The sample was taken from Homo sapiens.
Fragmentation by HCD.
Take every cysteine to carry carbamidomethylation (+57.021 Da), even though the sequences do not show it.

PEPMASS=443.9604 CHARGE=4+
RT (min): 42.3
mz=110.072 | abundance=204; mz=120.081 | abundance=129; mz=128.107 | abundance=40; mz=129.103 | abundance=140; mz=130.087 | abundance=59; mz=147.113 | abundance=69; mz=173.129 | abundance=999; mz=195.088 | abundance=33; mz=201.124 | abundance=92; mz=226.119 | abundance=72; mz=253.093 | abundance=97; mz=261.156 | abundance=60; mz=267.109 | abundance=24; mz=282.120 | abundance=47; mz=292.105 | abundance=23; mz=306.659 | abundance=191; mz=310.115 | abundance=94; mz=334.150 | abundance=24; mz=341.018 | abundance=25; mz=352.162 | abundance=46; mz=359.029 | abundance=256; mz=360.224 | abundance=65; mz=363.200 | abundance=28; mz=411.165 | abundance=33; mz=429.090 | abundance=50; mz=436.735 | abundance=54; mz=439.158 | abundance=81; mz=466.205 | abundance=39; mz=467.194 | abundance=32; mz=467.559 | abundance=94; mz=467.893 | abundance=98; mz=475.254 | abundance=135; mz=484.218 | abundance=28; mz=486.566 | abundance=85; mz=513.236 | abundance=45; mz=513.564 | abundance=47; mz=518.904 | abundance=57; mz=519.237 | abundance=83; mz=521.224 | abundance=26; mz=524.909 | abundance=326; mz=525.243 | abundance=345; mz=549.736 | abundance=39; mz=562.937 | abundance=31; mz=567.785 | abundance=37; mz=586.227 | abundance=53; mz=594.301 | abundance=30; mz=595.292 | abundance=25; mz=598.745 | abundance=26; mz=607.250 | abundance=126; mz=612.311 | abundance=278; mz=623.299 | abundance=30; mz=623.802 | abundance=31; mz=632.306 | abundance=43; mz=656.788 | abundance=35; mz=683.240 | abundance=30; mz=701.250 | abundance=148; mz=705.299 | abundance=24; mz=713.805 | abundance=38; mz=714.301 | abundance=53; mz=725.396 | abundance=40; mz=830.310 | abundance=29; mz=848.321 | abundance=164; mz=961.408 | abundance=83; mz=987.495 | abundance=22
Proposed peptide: SLN[Deamidated]GHEFDFIHDVNK
P(correct): 98%
Elemental formula: C79H113N21O26
Theoretical neutral mass: 1771.8166 Da
From protein: Lactadherin (MFGE8, Q08431)
Protein positions: 163-177
Organism: Homo sapiens
Fragment assignments: 147.113 y1, 261.156 y2, 360.224 y3, 475.254 y4, 612.311 y5, 306.659 y5(2+), 725.396 y6, 363.200 y6(2+), 436.735 y7(2+), 987.495 y8, 567.785 y9(2+), 632.306 y10(2+), 467.559 y11(3+), 486.566 y12(3+), 524.909 y13(3+), 201.124 b2, 129.103 y1-H2O, 130.087 y1-NH3, 594.301 y5-H2O, 623.299 y10-H2O(2+), 173.129 a2, 195.088 internal GH, 253.093 internal HD, 267.109 internal HE, 310.115 internal N[Deamidated]GH, 352.162 internal HDV, 439.158 internal N[Deamidated]GHE, 466.205 internal HDVN, 110.072 H immonium, 120.081 F immonium, 467.893 y11(3+) isotope, 525.243 y13(3+) isotope, 623.802 y10-H2O(2+) isotope